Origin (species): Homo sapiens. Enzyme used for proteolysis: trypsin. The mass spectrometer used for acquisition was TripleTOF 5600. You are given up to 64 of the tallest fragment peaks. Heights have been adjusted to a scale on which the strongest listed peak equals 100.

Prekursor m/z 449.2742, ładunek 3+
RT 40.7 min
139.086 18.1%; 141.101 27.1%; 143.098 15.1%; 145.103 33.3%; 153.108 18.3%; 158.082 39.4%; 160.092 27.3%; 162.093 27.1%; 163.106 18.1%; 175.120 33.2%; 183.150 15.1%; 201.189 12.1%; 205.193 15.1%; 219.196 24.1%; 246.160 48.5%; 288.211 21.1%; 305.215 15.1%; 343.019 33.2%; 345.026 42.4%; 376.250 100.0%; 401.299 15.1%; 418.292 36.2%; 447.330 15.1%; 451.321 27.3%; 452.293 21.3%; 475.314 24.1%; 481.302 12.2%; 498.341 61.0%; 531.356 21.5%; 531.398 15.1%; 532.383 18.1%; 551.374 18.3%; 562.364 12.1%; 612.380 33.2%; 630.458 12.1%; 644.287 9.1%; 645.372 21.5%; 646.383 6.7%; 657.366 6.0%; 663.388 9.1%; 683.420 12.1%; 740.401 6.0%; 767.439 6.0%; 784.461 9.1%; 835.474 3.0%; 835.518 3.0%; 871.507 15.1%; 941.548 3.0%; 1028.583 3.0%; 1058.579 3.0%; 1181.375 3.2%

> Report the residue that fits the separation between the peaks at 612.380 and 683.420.
The gap equals 71.040 and corresponds to alanine (A), which has a residue mass of 71.037.

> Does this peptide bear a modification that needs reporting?
Yes, namely an iTRAQ 8-plex tag on the N-terminus.

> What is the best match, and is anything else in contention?
(itraq8)-AVSTANPLLR
Assignment confidence: high, 99%

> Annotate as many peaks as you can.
[(175.120, "y1"), (498.341, "y4"), (612.380, "y5"), (683.420, "y6"), (784.461, "y7"), (871.507, "y8"), (376.250, "b1"), (475.314, "b2"), (663.388, "b4"), (767.439, "y7-NH3"), (447.330, "a2"), (305.215, "whole tag")]

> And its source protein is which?
Partitioning defective 6 homolog beta (PARD6B, Q9BYG5), residues 81 to 90.

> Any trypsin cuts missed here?
No, none.

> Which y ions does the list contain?
y1, y4, y5, y6, y7 and y8.

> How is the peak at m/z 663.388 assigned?
The ion observed at m/z 663.388 is b4. It represents the first 4 residues (AVST), charge 1+.